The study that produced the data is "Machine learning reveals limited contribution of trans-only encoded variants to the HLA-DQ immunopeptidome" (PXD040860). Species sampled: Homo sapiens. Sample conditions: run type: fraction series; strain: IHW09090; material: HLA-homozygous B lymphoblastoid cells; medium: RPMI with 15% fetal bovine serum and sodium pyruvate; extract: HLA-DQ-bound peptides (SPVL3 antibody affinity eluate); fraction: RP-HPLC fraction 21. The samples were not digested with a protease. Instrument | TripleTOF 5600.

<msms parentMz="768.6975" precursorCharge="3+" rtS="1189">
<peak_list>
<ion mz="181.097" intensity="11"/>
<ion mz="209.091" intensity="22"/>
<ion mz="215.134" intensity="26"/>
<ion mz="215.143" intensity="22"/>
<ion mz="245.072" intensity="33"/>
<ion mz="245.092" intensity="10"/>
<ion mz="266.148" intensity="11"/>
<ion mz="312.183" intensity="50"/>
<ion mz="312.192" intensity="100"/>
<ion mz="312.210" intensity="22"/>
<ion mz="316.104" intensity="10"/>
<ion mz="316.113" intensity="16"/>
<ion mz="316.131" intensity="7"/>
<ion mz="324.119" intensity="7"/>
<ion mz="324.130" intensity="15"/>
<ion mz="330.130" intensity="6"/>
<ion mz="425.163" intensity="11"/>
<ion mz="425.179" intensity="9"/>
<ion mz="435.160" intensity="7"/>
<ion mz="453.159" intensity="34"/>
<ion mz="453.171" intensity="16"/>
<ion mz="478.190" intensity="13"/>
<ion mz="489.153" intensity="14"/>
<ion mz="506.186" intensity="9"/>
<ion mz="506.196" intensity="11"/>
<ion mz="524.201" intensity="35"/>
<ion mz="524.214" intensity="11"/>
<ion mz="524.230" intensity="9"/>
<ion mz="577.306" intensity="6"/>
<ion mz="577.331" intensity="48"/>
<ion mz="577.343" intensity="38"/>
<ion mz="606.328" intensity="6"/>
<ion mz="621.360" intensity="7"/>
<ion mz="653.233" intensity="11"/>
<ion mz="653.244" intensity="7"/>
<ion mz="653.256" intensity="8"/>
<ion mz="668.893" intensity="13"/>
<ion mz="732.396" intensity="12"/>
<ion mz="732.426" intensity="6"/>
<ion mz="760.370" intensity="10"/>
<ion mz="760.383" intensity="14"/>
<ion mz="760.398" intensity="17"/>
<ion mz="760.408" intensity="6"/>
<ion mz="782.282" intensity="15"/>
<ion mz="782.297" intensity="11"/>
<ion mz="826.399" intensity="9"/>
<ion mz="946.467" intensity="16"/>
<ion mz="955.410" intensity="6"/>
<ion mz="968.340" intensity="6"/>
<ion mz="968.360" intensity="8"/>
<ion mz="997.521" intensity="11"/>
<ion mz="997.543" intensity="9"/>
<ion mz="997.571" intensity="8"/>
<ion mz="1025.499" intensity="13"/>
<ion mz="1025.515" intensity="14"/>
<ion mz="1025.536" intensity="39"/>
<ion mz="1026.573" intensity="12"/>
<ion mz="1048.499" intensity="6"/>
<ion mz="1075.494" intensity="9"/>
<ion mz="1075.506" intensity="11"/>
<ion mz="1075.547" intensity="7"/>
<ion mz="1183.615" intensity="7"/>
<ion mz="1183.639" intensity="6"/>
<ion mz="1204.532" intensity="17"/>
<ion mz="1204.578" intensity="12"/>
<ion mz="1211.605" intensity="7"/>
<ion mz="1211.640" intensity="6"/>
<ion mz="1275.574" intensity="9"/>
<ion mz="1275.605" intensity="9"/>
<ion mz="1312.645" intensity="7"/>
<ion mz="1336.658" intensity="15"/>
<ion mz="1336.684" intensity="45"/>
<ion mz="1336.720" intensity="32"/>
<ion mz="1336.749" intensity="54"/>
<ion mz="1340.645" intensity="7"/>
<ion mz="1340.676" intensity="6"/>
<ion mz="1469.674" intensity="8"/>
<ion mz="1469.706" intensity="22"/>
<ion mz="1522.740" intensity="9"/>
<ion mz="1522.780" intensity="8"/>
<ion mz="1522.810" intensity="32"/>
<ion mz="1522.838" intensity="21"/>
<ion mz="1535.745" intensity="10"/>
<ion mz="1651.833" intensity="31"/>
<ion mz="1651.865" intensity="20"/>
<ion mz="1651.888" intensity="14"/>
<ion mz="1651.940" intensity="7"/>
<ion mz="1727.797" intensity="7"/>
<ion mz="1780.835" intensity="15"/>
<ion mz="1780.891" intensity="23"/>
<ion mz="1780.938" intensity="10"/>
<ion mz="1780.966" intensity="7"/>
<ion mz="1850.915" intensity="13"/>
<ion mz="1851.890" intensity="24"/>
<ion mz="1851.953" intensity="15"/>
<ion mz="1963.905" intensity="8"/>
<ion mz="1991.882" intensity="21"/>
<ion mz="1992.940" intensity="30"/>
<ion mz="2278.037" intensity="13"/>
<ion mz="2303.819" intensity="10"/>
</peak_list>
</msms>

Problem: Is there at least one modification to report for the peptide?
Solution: Yes, it carries cyclisation to pyroglutamate on the N-terminus.

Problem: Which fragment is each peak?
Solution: 215.143 is y2, 312.192 is y3, 577.331 is y6, 1336.720 is y13, 1522.780 is y14, 1651.833 is y15, 1780.891 is y16, 1851.890 is y17, 1048.499 is y19 2+, 209.091 is b2, 324.119 is b3, 453.159 is b4, 524.201 is b5, 653.244 is b6, 782.282 is b7, 968.360 is b8, 1963.905 is y18-NH3, 506.186 is b5-H2O, 181.097 is a2, 266.148 is internal PPA, 316.113 is internal DEA, 330.130 is internal EAE

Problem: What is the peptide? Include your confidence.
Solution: [Gln->pyro-Glu]-QPDEAEEWPGRPQSHPPAPPV 99%

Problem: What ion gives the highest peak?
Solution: The peak at m/z 312.192 comes from y3, that is, the last 3 residues (PPV), charge 1+.